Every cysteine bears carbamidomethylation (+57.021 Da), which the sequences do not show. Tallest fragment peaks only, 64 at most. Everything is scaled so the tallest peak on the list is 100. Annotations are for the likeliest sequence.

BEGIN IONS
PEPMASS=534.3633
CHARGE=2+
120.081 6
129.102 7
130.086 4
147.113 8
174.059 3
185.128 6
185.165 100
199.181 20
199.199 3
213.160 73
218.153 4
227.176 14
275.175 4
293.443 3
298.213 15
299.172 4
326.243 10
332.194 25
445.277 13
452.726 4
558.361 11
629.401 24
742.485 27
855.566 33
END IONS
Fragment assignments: 147.113 y1; 218.153 y2; 275.175 y3; 332.194 y4; 445.277 y5; 558.361 y6; 629.401 y7; 742.485 y8; 855.566 y9; 213.160 b2; 326.243 b3; 129.102 y1-H2O; 130.086 y1-NH3; 185.165 a2; 185.128 IA internal; 199.181 II-CO internal; 227.176 II internal; 298.213 IIA internal; 299.172 LGGA internal
Candidates, best first:
* IVIIALLGGAK (99%)
PTMs: none | Elemental formula: C51H94N12O12 | Mass error: +0.6 ppm | Explained intensity: 96% | Cleavages seen: 9 of 10 | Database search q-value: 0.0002 | From protein: NAD(P)H-quinone oxidoreductase (H16_A1046, Q0KCT3) | Observed mass: 1066.712 Da

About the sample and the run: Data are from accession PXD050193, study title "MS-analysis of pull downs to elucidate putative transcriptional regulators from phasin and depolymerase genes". The biological material was derived from Cupriavidus necator H16. The sample: strain: Re2058/pCB113 (derived from H16); material: promoter pull-down eluate from crude protein extract; medium: mineral salts medium with canola oil and urea; treatment: promoter DNA pull-down. Cleaved with trypsin. The instrument was Q Exactive HF. Fragment peaks have been charge-reduced to 1+ wherever their charge could be determined.